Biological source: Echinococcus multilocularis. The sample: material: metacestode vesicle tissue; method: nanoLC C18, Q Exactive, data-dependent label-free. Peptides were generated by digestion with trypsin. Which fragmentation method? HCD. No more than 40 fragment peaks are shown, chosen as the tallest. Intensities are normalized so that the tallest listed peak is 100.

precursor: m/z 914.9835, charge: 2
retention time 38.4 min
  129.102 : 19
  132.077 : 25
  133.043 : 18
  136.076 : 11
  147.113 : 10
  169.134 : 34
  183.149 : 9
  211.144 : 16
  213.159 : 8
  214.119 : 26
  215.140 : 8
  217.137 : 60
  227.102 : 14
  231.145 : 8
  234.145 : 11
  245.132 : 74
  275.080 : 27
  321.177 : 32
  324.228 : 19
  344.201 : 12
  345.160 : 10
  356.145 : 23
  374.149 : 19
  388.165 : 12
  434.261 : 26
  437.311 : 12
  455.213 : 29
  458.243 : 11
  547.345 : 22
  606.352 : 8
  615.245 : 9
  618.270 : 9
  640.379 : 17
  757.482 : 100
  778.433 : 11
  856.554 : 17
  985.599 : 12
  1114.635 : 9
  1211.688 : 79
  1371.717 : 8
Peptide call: IMVNC[Carbamidomethyl]PEEVPIILSSK, probability 0.99
PTMs: carbamidomethylation on C5; Molecular formula: C80H137N19O25S2; Share of listed intensity explained: 84%; Protein match: 26S proteasome non ATPase regulatory subunit (EmuJ_000736900, A0A068Y5K8); Location: 256-271; Organism: Echinococcus multilocularis; Observed mass: 1827.952 Da; Residues the ladder does not order: I1-M2, P10-I11
Labelled peaks:
  129.102 : 19 y1-H2O
  132.077 : 25 ?
  133.043 : 18 C(cam) immonium
  136.076 : 11 ?
  147.113 : 10 y1
  169.134 : 34 ?
  183.149 : 9 int. PI-CO
  211.144 : 16 int. PI
  213.159 : 8 ?
  214.119 : 26 int. VN
  215.140 : 8 ?
  217.137 : 60 a2
  227.102 : 14 int. PE
  231.145 : 8 ?
  234.145 : 11 y2
  245.132 : 74 b2
  275.080 : 27 int. NC[Carbamidomethyl]
  321.177 : 32 y3
  324.228 : 19 int. PII
  344.201 : 12 b3
  345.160 : 10 int. MVN
  356.145 : 23 int. PEE
  374.149 : 19 int. VNC[Carbamidomethyl]
  388.165 : 12 ?
  434.261 : 26 y4
  437.311 : 12 int. PIIL
  455.213 : 29 int. PEEV
  458.243 : 11 b4
  547.345 : 22 y5
  606.352 : 8 y11^2
  615.245 : 9 ?
  618.270 : 9 b5
  640.379 : 17 ?
  757.482 : 100 y7
  778.433 : 11 ?
  856.554 : 17 y8
  985.599 : 12 y9
  1114.635 : 9 y10
  1211.688 : 79 y11
  1371.717 : 8 y12